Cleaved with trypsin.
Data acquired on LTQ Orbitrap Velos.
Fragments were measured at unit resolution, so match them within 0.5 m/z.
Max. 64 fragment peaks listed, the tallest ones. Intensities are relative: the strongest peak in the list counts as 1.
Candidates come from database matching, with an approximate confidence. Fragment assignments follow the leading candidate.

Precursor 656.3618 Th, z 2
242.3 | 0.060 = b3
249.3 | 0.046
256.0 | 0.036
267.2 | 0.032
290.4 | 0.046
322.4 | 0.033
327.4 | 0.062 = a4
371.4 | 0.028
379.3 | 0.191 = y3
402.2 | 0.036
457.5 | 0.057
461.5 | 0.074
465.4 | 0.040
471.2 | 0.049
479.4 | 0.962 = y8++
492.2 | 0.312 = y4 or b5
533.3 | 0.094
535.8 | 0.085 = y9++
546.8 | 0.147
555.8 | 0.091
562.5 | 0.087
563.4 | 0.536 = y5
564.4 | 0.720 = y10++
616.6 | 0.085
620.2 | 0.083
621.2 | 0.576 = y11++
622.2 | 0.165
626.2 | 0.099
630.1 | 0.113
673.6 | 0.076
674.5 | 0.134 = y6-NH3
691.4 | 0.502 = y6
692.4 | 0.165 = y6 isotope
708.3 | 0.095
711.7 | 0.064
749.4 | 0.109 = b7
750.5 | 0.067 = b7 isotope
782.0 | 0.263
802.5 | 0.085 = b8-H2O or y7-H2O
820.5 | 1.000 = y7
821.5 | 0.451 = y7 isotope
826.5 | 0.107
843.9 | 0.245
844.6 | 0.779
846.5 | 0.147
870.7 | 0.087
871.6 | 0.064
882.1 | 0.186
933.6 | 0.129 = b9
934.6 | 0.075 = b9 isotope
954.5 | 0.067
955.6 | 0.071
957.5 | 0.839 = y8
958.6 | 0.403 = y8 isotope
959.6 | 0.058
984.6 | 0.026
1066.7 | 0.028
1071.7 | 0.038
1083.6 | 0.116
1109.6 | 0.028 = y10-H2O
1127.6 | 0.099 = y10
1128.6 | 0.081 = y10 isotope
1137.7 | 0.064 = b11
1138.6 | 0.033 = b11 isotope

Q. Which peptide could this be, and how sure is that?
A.
1. ALGIHEQALGFR (very strong)

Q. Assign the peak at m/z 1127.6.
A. The peak at m/z 1127.6 is the ion y10, which here means the last 10 residues (GIHEQALGFR), charge 1+.

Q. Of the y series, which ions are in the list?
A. y3, y5, y6, y7, y8, y9, y10 and y11.